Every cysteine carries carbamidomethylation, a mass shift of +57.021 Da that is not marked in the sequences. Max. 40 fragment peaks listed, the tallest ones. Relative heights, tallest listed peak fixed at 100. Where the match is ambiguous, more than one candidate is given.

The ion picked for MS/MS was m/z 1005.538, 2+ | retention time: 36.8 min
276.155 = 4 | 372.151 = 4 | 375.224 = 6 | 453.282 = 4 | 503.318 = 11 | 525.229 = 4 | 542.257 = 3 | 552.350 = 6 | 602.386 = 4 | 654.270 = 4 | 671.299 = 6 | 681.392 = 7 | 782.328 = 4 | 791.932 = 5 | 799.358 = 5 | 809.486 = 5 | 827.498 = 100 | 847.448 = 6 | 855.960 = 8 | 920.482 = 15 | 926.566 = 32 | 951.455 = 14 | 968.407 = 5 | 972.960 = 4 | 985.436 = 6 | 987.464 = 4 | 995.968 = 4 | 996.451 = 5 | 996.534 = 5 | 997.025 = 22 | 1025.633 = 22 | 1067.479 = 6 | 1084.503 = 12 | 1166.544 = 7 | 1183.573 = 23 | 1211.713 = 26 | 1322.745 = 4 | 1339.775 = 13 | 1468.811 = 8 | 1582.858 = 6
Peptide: GIEQNEQWVVPQVKVEK (prob. 0.99)
Elemental formula: C90H144N24O28; Matched intensity: 93%; Measured neutral mass: 2009.061 Da; Order not shown by the fragments: G1-I2, P11-Q12, E16-K17
Identified fragments: y7 (827.498), y8 (926.566), y10 (1211.713), b10 (1183.573), p-17^2 (997.025), y9 (1025.633), y15^2 (920.482), y11 (1339.775), b9 (1084.503), y4 (503.318), y14^2 (855.960), y12 (1468.811), b10-17 (1166.544), int PQVKVE (681.392), y13 (1582.858), b6 (671.299), int PQVKV (552.350), y14-17^2 (847.448), b8 (985.436), y3 (375.224), b9-17 (1067.479), p-18^2 (996.534), b7 (799.358), b8-17 (968.407), y13^2 (791.932), y7-18 (809.486), b7-17 (782.328), b6-17 (654.270), y2 (276.155), y11-17 (1322.745), y5 (602.386), b5-17 (525.229), int PQVK (453.282), int EQN (372.151), b5 (542.257)

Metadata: Sample conditions: run type: standard. Fragmentation | HCD. Material: synthetic peptides.